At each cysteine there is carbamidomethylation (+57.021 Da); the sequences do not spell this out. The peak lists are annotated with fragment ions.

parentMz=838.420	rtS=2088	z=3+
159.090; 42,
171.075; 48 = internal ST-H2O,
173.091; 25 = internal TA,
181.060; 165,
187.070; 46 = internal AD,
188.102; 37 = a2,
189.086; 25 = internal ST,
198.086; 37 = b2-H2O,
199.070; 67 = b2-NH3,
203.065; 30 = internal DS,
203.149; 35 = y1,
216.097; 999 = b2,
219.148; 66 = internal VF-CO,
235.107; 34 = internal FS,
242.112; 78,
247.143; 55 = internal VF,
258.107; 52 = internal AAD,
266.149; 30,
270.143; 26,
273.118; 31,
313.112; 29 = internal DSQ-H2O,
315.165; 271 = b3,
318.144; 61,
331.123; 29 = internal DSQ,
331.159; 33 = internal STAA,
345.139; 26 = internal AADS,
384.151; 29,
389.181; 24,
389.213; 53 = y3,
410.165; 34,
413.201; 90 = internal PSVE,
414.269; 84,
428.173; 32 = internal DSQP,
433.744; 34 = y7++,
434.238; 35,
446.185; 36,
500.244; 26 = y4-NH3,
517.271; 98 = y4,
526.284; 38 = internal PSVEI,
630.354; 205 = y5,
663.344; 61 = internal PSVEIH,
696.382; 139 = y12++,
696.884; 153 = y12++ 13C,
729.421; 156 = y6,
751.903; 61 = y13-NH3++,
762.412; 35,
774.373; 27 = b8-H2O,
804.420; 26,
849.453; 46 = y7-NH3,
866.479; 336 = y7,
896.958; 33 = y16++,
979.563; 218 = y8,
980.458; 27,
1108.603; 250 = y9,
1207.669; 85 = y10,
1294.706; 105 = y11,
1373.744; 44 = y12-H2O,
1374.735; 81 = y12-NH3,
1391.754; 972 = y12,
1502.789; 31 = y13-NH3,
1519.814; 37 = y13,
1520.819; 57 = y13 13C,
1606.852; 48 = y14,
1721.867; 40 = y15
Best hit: SQVFSTAADSQPSVEIHVLQGER[Dimethyl]
Estimated confidence: 0.90
Alternatives: -
Modifications: dimethylation on R23
Chemical formula: C108H173N31O38
Calculated mass: 2512.2558 Da
Cleavages seen: 17 of 22
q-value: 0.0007
Protein match: Chaperone protein DnaK (dnaK, A5FGL1)
Taxon: Flavobacterium johnsoniae
Order taken from the database: S1-Q2, F4-A7, G21-E22

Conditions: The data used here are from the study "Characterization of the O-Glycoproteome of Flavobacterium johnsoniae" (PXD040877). Species sampled: Flavobacterium johnsoniae UW101. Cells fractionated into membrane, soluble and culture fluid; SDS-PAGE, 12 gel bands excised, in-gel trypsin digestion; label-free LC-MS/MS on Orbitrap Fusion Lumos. The protease used was trypsin. Instrument of acquisition: Orbitrap Fusion Lumos.